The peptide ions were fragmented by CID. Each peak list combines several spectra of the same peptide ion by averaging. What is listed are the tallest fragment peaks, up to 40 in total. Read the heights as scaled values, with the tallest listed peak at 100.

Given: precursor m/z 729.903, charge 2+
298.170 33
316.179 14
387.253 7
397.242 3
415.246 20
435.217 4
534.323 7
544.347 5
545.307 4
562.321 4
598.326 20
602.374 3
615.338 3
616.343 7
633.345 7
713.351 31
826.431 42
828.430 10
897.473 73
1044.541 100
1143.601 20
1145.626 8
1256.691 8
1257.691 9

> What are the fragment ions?
y8: 1044.541
y7: 897.473
y6: 826.431
b3-H2O: 298.170
y5: 713.351
b4: 415.246
y9: 1143.601
y4: 598.326
b3: 316.179
y10 isotope: 1257.691
y10: 1256.691
a4: 387.253
a5: 534.323
b6: 633.345
b5: 562.321
b4-H2O: 397.242
b6-H2O: 615.338

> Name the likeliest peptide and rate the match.
TTLVFALDYLFR, 99%

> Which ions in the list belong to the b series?
b3, b4, b5 and b6.

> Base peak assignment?
Identity of m/z 1044.541: y8 - the last 8 residues (FALDYLFR), charge 1+.

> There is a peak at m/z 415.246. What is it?
m/z: 415.246 | Ion: b4 | Description: the first 4 residues (TTLV), charge 1+